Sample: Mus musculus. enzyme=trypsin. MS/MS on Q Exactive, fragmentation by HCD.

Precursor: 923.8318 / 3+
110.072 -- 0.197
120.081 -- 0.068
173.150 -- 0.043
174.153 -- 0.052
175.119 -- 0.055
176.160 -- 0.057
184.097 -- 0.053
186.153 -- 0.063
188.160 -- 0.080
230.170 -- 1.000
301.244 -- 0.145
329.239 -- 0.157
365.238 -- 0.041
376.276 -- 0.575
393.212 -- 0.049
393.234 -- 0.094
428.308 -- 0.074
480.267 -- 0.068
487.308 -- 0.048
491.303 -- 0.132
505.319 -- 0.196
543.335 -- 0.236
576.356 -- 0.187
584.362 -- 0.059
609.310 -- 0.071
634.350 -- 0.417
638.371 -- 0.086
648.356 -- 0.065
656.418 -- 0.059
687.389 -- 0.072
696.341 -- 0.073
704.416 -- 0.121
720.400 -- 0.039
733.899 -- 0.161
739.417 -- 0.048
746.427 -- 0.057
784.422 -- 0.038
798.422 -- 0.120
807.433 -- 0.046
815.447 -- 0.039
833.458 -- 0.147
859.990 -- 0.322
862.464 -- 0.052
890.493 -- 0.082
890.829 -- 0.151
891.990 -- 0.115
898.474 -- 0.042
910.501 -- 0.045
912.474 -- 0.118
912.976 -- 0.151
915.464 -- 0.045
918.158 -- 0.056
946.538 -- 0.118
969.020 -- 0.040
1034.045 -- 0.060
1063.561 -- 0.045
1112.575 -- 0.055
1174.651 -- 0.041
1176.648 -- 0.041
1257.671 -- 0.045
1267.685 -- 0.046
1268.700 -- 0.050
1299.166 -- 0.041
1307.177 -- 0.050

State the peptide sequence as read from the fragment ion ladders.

The neutral mass is 2768.474 Da for the 3+ precursor at m/z 923.8318.

From the C-terminus, the y series, with water plus one proton (19.018) as its origin:
y1 376.276: +357.258 = K(+229.16)
y2 505.319: +129.043 = E
y3 576.356: +71.037 = A
y4 704.416: +128.060 = Q
y5 833.458: +129.042 = E
y6 946.538: +113.080 = L/I
y? 1174.651: +228.113 = a gap that fits D + L/I, or E + V, or M + P (order open)
Subtract the last y ion from the whole peptide (MH+): 1594.83 = a gap, left open

The b ions, taken from the N-terminus, build up from a proton (1.007):
b1 393.234: +392.227 = Y with the terminal +229.16
b2 480.267: +87.033 = S
b3 609.310: +129.043 = E
b4 696.341: +87.031 = S
b? 1267.685: +571.344 = a gap, left open

The complement of y 1174.651 lies 328.15 from b 1267.685: a gap, left open

These steps get as far as (+229.16)-YSES<571.344><328.15><228.113>LEQAEK(+229.16), leaving the gaps open. L is written for L/I.

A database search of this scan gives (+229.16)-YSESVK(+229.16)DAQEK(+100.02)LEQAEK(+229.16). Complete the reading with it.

571.344 Da is VK(+229.16)D, whose residues add up to 571.353.
328.15 Da is AQE, whose residues add up to 328.138.
228.113 Da is K(+100.02), whose residues add up to 228.111.
Whole peptide: calculated 2768.469 Da, measured 2768.474.

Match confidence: probable
Fragment matches: whole tag (230.170), a1 (365.238), y1 (376.276), b1 (393.234), b2 (480.267), y2-H2O (487.308), y2 (505.319), y3 (576.356), b3 (609.310), b7^2 (634.350), y4-NH3 (687.389), b4 (696.341), y4 (704.416), b9^2 (733.899), b10^2 (798.422), y5-H2O (815.447), y5 (833.458), b11^2 (912.474), b11^2 13C (912.976), p-NH3^3 (918.158), y6 (946.538), b12^2 (969.020), y7 (1174.651), b7 (1267.685)